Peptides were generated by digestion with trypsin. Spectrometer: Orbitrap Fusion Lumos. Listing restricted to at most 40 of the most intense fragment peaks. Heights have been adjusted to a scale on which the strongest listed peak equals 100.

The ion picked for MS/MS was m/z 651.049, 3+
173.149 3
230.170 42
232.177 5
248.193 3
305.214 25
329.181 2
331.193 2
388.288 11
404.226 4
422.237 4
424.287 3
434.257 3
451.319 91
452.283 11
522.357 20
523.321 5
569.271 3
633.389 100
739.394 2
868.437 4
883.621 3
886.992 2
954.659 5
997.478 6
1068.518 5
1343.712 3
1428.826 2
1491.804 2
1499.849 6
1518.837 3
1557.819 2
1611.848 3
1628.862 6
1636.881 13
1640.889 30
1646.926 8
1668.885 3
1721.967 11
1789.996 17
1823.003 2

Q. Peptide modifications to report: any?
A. Yes, it carries a TMTpro tag on the N-terminus, a TMTpro tag on K8 and a TMTpro tag on K9.

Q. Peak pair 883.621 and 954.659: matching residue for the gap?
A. Peak-to-peak difference 71.038; matches alanine (A), residue mass 71.037.

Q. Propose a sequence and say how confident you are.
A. (tmtpro)-FAESEEAK(tmtpro)K(tmtpro)
Confidence in the match: 99%

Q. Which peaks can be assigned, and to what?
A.
- 451.319: y1 +K(tmtpro)
- 883.621: y2 +K(tmtpro)
- 954.659: y3 +A
- 1428.826: y7
- 1499.849: y8 +A
- 452.283: b1 +(tmtpro)-F
- 523.321: b2 +A
- 739.394: b4 +ES
- 868.437: b5 +E
- 997.478: b6 +E
- 1068.518: b7 +A
- 424.287: a1
- 633.389: int. EAK(tmtpro)
- 305.214: whole tag

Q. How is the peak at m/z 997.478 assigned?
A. Identity of m/z 997.478: b6 - the first 6 residues (FAESEE), charge 1+.

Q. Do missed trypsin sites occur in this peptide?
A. 1, namely after K8.

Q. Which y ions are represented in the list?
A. y1, y2, y3, y7 and y8.